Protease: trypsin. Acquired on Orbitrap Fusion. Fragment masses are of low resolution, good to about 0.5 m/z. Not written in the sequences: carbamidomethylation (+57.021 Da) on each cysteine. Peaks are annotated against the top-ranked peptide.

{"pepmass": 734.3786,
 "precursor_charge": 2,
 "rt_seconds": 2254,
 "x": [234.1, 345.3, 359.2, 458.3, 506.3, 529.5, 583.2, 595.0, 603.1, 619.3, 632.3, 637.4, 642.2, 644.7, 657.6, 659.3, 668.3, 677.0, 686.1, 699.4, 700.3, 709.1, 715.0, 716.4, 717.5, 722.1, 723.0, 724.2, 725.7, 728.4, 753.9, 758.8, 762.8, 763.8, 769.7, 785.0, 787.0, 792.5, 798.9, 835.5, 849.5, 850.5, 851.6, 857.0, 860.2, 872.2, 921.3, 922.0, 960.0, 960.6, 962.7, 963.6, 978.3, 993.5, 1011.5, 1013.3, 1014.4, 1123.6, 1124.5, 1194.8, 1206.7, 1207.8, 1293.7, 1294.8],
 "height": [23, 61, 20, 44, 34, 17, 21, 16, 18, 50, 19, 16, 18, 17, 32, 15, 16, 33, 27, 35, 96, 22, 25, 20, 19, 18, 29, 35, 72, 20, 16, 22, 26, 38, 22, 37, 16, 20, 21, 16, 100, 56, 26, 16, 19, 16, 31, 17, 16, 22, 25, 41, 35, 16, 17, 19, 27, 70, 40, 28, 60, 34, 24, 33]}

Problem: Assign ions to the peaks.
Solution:
y3	345.3
y4	458.3
y7	849.5
y8	962.7
y10	1206.7
b4	506.3
b5	619.3
b9	1123.6
b11	1293.7
b3-H2O	359.2
b8-NH3	993.5
a2	234.1
precursor-H2O^2+	725.7
y7 isotope	850.5
b9 isotope	1124.5
y10 isotope	1207.8

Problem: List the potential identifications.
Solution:
1. NFDEIYDLIAVR (prob. 99%)

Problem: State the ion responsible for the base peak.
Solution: You are looking at y7 at m/z 849.5, which corresponds to the last 7 residues (YDLIAVR), charge 1+.

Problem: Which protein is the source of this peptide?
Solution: GTP diphosphokinase (B2M23_08820, A0AAC9W372), residues 259 to 270; number of other genes with the same peptide: 2.

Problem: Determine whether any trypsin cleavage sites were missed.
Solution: No, none.

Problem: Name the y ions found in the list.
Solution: y3, y4, y7, y8 and y10.